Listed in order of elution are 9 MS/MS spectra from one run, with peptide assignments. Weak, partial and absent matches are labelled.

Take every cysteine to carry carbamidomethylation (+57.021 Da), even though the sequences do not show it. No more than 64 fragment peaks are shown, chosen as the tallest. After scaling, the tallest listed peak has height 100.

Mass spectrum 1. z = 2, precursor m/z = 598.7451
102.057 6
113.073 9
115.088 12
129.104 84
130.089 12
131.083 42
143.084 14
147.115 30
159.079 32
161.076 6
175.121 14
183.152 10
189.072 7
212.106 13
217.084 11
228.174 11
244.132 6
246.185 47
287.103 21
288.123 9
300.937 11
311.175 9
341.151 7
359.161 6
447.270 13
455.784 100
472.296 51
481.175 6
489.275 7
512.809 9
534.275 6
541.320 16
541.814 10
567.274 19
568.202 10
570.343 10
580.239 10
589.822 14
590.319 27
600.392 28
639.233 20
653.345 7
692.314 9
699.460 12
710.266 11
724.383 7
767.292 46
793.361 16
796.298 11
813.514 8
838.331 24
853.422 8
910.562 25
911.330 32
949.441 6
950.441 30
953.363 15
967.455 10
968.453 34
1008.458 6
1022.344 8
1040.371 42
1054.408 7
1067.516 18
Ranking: none found

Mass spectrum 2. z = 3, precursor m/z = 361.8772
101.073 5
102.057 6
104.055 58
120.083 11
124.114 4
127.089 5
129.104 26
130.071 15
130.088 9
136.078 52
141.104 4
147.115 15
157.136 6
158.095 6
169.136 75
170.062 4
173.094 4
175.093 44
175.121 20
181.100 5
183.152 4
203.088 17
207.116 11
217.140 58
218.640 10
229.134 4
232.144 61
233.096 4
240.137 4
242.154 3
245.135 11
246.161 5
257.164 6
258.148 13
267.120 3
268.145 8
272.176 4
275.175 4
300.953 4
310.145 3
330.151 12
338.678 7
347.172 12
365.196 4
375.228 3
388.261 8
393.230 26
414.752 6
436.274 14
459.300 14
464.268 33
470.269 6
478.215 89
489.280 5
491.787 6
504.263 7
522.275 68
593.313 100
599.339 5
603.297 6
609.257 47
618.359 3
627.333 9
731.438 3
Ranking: none found

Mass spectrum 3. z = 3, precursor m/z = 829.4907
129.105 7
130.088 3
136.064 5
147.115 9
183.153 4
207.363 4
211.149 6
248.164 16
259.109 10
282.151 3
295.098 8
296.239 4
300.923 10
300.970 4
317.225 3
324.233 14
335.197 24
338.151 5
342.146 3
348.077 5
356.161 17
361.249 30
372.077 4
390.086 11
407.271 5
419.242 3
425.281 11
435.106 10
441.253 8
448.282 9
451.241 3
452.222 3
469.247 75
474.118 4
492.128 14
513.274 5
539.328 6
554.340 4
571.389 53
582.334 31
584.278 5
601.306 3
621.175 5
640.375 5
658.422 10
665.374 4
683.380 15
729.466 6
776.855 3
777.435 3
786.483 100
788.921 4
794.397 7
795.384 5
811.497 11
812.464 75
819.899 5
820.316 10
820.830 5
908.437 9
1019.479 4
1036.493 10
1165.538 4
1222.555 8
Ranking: no reliable match

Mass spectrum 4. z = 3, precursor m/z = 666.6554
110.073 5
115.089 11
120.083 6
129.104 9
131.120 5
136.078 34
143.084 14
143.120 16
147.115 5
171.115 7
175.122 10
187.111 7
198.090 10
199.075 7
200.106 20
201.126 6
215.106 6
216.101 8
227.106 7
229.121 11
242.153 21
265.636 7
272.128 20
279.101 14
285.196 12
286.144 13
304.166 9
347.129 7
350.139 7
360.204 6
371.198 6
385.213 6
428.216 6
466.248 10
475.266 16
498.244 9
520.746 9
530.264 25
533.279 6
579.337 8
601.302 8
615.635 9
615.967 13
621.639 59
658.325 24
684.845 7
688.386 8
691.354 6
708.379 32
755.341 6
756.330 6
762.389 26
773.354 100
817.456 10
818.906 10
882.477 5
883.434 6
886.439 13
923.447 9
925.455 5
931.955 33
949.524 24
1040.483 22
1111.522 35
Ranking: unknown

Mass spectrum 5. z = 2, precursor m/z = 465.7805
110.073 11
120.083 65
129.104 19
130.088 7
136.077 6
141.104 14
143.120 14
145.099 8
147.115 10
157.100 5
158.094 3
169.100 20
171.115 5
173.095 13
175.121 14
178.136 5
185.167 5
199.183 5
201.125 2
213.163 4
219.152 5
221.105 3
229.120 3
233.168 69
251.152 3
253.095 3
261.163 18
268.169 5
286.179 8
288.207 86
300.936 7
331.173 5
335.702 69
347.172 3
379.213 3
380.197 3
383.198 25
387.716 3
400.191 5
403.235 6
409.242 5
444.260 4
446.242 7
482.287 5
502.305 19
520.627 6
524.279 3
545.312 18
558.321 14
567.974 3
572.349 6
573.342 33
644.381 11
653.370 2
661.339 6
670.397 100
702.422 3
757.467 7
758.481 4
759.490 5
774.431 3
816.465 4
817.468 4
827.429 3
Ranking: {"IFPAVDIR": "near certain"}
Mods: none
Calculated monoisotopic mass: 929.5335 Da
Bonds covered: 7 of 7
Source protein: Transcription termination factor Rho (rho, A0A2X0QN42)
Assignments: 120.083 = immonium F; 141.104 = int PA-CO; 143.120 = int AV-CO; 158.094 = y1-NH3; 169.100 = int PA; 171.115 = int AV; 175.121 = y1; 201.125 = int DI-CO; 229.120 = int DI; 233.168 = a2; 261.163 = b2; 268.169 = int PAV; 288.207 = y2; 335.702 = y6++; 383.198 = int PAVD; 403.235 = y3; 502.305 = y4; 573.342 = y5; 653.370 = y6-NH3; 670.397 = y6; 817.468 = y7

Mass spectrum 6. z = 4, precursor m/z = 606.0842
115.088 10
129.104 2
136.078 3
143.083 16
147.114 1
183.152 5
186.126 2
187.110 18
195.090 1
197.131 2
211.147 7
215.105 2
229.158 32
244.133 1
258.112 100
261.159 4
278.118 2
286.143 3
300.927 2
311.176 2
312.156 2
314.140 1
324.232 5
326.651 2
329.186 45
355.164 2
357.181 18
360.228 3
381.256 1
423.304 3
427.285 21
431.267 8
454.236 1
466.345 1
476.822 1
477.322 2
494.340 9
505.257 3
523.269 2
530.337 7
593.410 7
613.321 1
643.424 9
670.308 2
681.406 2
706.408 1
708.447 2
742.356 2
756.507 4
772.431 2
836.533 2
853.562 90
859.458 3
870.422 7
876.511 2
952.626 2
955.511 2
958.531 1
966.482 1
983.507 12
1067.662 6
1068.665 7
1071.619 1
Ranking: {"GHVGATM(ox)PGSVLQVLVSPGDKVEK": "very likely"}
Mods: oxidation on M7
Calculated monoisotopic mass: 2420.2733 Da
Bonds covered: 8 of 23
Assignments: 129.104 = y1-H2O; 147.114 = y1; 195.090 = b2; 326.651 = b7-H2O++; 329.186 = y6-H2O++; 505.257 = b6-H2O; 523.269 = b6; 670.308 = b7; 772.431 = y7; 859.458 = y8; 876.511 = y17++; 958.531 = y9; 1071.619 = y10
Further peaks fit a co-eluting peptide: AADVPIIVAVNK/2 at m/z 605.37, with 143.083 = b2; 258.112 = b3; 261.159 = y2; 357.181 = b4; 360.228 = y3; 431.267 = y4; 454.236 = b5; 530.337 = y5; 643.424 = y6; 756.507 = y7; 853.562 = y8; 952.626 = y9; 1067.662 = y10

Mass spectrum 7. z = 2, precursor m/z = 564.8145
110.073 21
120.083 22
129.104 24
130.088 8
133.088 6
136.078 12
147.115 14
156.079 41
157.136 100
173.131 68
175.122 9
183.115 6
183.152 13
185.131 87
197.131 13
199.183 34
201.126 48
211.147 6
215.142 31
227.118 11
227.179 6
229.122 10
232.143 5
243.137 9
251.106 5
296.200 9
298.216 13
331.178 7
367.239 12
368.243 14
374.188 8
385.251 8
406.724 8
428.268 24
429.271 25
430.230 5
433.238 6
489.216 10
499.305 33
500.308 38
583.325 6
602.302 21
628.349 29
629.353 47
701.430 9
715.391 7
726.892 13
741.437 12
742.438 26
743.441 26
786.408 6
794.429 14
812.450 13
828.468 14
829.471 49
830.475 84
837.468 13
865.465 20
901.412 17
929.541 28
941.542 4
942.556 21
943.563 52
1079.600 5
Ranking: unidentified

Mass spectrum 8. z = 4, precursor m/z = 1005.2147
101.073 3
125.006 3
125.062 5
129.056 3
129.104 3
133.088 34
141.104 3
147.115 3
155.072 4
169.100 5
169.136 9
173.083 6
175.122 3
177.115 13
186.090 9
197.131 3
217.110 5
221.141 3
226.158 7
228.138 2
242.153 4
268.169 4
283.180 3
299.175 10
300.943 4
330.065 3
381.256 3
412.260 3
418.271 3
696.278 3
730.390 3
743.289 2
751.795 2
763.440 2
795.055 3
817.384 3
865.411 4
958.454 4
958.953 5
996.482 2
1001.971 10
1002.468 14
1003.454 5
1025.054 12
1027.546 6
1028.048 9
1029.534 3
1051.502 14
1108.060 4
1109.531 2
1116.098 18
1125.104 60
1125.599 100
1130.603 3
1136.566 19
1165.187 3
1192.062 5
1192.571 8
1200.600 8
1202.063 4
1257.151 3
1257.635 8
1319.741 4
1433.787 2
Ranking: no peptide assigned

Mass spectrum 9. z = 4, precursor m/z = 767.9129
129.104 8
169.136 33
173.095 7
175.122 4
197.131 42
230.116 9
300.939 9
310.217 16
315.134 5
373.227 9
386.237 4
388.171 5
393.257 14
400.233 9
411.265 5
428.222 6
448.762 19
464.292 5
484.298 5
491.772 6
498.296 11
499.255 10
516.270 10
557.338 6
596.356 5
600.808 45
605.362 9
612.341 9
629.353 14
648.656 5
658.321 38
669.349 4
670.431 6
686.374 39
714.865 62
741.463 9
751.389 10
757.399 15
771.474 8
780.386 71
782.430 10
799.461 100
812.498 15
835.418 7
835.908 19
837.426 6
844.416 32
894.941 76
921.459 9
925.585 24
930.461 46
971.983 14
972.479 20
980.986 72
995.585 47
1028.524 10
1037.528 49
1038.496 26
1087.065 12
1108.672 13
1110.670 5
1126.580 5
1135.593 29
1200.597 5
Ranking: {"KCNLLGLPVITATQMLDSMQNNPRPTR": "near certain"}
Mods: only the fixed ones
Calculated monoisotopic mass: 3067.5729 Da
Bonds covered: 17 of 26
Source protein: Pyruvate kinase (pyk, A0A1D2LXA8)
Assignments: 169.136 = int PV-CO; 173.095 = int TA; 175.122 = y1; 197.131 = int PV; 230.116 = int TQ; 310.217 = int LPV; 373.227 = y3; 388.171 = int CNL; 400.233 = b7++; 411.265 = int PVIT; 448.762 = b8++; 491.772 = y8++; 498.296 = b9++; 516.270 = b4; 596.356 = b11-H2O++; 600.808 = y10++; 605.362 = b11++; 629.353 = b5; 658.321 = y11++; 669.349 = b6-NH3; 686.374 = b6; 714.865 = y12++; 757.399 = y20+++; 780.386 = y13++; 782.430 = b7-NH3; 799.461 = b7; 835.418 = y14-H2O++; 835.908 = y14-NH3++; 844.416 = y14++; 894.941 = y15++; 921.459 = y16-H2O++; 930.461 = y16++; 971.983 = y17-H2O++; 972.479 = y17-NH3++; 980.986 = y17++; 995.585 = b9; 1028.524 = y18-H2O++; 1037.528 = y18++; 1087.065 = y19++; 1108.672 = b10; 1126.580 = y20-H2O++; 1135.593 = y20++; 1200.597 = y10

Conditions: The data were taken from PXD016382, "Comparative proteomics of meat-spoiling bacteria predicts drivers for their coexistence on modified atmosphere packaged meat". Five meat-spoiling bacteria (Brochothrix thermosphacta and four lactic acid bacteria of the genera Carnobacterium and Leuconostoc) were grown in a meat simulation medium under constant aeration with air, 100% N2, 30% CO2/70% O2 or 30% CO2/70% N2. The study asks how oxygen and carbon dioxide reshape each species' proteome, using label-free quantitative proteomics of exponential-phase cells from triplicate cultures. Conditions of this sample: material: bacterial cells; medium: meat simulation medium; time: exponential growth phase. Protein digestion was performed with trypsin. Which instrument and fragmentation? Q Exactive HF-X and HCD.